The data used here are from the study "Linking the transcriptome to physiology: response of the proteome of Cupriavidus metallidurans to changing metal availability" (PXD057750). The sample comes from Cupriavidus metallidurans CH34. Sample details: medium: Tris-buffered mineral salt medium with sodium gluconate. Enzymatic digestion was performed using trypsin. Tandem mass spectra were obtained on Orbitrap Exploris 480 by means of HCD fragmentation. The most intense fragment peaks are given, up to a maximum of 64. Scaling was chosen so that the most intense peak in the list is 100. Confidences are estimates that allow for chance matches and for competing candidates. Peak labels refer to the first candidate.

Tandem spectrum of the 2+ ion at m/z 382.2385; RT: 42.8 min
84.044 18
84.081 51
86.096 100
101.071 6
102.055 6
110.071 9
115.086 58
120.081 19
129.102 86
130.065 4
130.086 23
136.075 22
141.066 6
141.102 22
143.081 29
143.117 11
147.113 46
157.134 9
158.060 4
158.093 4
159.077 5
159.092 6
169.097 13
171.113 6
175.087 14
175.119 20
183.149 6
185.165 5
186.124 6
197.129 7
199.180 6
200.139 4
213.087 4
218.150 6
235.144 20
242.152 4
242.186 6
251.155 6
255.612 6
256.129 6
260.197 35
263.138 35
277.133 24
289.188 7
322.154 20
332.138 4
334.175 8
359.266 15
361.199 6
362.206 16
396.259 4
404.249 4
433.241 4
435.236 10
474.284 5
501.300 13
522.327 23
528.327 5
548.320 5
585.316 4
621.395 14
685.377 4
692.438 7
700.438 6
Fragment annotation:
m/z 147.113: y1+
m/z 260.197: y2+
m/z 359.266: y3+
m/z 522.327: y4+
m/z 621.395: y5+
m/z 692.438: y6+
m/z 143.081: b2+
m/z 242.152: b3+
m/z 129.102: y1-H2O+
m/z 130.086: y1-NH3+
m/z 242.186: y2-H2O+
m/z 115.086: a2+
m/z 334.175: int(AVY)
m/z 362.206: int(VYV)
m/z 433.241: int(AVYV)
m/z 84.081: immonium K-NH3
m/z 86.096: immonium L/I
m/z 136.075: immonium Y
ID: AAVYVLK
ID confidence: 0.99
Lower-ranked matches: none in contention
PTMs: none
Calculated monoisotopic mass: 762.4640 Da
Error: -2.0 ppm
Intensity explained: 57%
Backbone bonds with an ion: 6 of 6
Protein match: Replication-associated recombination protein A (ycaJ, Q1LQJ6)
Residues: 158-164
Species: Cupriavidus metallidurans
Measured neutral mass: 762.462 Da